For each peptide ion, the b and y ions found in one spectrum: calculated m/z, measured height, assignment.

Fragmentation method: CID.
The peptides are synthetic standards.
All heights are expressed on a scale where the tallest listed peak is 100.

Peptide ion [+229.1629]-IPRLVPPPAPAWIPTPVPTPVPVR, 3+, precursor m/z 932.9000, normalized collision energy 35
'1638.009','14' b13+
'1626.937','2' y15+
'1524.925','3' b12+
'1458.847','2' y13+
'1338.846','4' b11+
'1272.767','7' y12+
'1227.723','7' y23++
'1213.730','3' b21++
'1170.756','14' b9+
'1159.683','100' y11+
'1115.669','2' b19++
'1062.631','2' y10+
'1016.619','4' b17++
'995.070','5' y19++
'961.583','11' y9+
'918.558','5' b15++
'905.613','1' b6+
'898.017','2' y17++
'819.508','83' b13++
'813.972','4' y15++
'808.561','6' b5+
'765.462','13' y7+
'762.966','65' b12++
'669.927','18' b11++
'636.887','3' y12++
'634.408','1' b10++
'585.882','6' b9++
'580.345','7' y11++
'567.361','3' y5+
'550.363','2' b8++
'501.837','1' b7++
'481.295','3' y9++
'440.307','2' b2+
'383.235','2' y7++
'371.240','1' y3+
'355.250','2' b4++
'343.254','2' b1+

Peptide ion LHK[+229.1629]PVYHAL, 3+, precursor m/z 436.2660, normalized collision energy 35
'699.382','38' y6+
'608.408','3' b3+
'597.353','5' y8++
'588.348','6' b8++
'552.829','11' b7++
'528.824','63' y7++
'503.261','2' y4+
'484.300','2' b6++
'402.768','1' b5++
'350.195','8' y6++
'340.198','1' y3+
'304.708','100' b3++
'252.134','4' y4++
'251.150','23' b2+
'203.139','1' y2+

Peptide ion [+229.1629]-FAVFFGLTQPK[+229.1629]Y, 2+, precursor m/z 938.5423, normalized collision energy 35
'1499.846','14' y11+
'1428.809','18' y10+
'1329.740','59' y9+
'1240.693','40' b9+
'1182.672','38' y8+
'1112.634','21' b8+
'1035.604','70' y7+
'1011.586','30' b7+
'978.582','14' y6+
'898.502','26' b6+
'865.498','39' y5+
'848.005','49' b11++
'841.481','62' b5+
'764.450','12' y4+
'750.427','7' y11++
'714.908','2' y10++
'694.413','48' b4+
'665.374','4' y9++
'636.392','100' y3+
'547.344','52' b3+
'539.339','5' y2+
'448.276','32' b2+
'377.239','18' b1+

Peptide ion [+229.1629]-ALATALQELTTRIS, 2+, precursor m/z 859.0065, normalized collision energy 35
'1416.806','16' y13+
'1342.778','1' b11+
'1303.722','21' y12+
'1241.730','4' b10+
'1232.684','21' y11+
'1140.683','12' b9+
'1131.637','16' y10+
'1060.600','17' y9+
'1027.599','21' b8+
'947.516','11' y8+
'898.556','13' b7+
'819.457','10' y7+
'806.485','30' b13++
'770.497','21' b6+
'749.943','100' b12++
'690.414','19' y6+
'657.413','26' b5+
'586.376','15' b4+
'577.330','6' y5+
'485.328','17' b3+
'476.283','3' y4+
'414.291','17' b2+
'375.235','1' y3+
'301.207','13' b1+

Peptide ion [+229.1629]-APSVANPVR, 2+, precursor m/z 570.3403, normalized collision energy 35
'965.562','23' b8+
'866.493','2' b7+
'839.473','100' y8+
'769.441','36' b6+
'742.421','4' y7+
'655.389','13' y6+
'584.361','6' b4+
'556.320','8' y5+
'485.292','4' b3+
'420.240','3' y8++
'371.240','8' y3+
'301.207','46' b1+
'274.187','2' y2+
'175.119','9' y1+

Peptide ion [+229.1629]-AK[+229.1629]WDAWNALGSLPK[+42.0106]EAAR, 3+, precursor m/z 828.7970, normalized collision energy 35
'1525.812','5' y14+
'1401.768','1' b8+
'1268.696','5' y12+
'1216.688','3' b6+
'1155.636','17' b17++
'1154.653','8' y11+
'1120.117','1' b16++
'1084.599','22' b15++
'1083.616','16' y10+
'1030.609','3' b5+
'970.532','47' y9+
'959.571','4' b4+
'913.510','11' y8+
'886.498','14' b12++
'820.923','4' y15++
'786.440','31' b10++
'763.410','1' y14++
'757.930','61' b9++
'727.891','1' y13++
'713.394','47' y6+
'701.388','100' b8++
'665.869','60' b7++
'658.465','3' b2+
'616.341','2' y5+
'608.848','19' b6++
'515.808','8' b5++
'480.289','82' b4++
'446.236','3' y4+
'422.776','2' b3++
'357.201','5' y6++
'329.736','2' b2++
'317.193','2' y3+
'301.207','1' b1+

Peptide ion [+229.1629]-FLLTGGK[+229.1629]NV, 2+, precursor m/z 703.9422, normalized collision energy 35
'1030.646','53' y8+
'917.562','66' y7+
'818.497','7' b6+
'804.478','88' y6+
'761.476','12' b5+
'646.409','100' y4+
'645.403','57' b8++
'603.407','80' b3+
'589.387','17' y3+
'588.381','42' b7++
'515.827','2' y8++
'490.323','69' b2+
'459.285','2' y7++
'377.239','54' b1+

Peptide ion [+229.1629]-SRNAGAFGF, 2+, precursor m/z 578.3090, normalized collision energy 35
'990.532','16' b8+
'933.510','27' b7+
'839.416','7' y8+
'786.442','67' b6+
'715.405','19' b5+
'683.315','3' y7+
'658.383','7' b4+
'587.346','8' b3+
'569.272','77' y6+
'498.235','3' y5+
'495.770','90' b8++
'473.303','25' b2+
'467.259','100' b7++
'441.213','3' y4+
'393.725','93' b6++
'370.176','21' y3+
'358.206','21' b5++
'329.695','10' b4++
'317.202','7' b1+
'223.108','30' y2+
'166.086','8' y1+